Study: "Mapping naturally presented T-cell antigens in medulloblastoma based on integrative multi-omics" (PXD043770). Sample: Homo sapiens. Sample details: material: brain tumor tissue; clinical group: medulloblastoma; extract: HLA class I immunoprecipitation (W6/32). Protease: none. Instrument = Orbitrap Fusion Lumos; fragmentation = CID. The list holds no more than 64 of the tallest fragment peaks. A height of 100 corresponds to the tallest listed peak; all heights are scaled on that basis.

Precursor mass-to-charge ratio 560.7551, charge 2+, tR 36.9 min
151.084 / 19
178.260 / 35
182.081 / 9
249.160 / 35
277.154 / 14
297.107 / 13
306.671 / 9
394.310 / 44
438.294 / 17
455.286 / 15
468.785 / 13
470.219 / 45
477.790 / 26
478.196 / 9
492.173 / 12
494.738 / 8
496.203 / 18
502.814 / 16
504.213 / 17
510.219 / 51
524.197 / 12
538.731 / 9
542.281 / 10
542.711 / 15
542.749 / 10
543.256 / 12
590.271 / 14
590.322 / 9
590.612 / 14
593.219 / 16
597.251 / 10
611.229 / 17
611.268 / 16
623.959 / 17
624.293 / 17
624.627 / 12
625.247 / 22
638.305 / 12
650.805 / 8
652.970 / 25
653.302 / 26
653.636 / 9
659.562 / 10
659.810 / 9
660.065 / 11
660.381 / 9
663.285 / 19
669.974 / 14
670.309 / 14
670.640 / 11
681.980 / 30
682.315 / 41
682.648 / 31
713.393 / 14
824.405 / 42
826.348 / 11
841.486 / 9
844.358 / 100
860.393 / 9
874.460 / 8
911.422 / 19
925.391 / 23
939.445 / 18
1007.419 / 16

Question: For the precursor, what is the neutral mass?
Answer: The calculation (m/z − 1.00728) × 2 returns 1119.496 Da.

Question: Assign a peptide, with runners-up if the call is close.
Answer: IYGRNGYDY (95%)

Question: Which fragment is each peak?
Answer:
- y(1), 182.081
- a(2), 249.160
- b(2), 277.154
- y(2), 297.107
- b(8)++, 470.219
- y(8)++, 504.213
- b(7), 824.405
- y(7)-H2O, 826.348
- y(7), 844.358
- y(8), 1007.419

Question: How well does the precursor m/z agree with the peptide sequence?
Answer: The error is -2.6 ppm, given a calculated m/z of 560.7565.

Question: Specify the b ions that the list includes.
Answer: b2, b7 and b8.

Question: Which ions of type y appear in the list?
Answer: y1, y2, y7 and y8.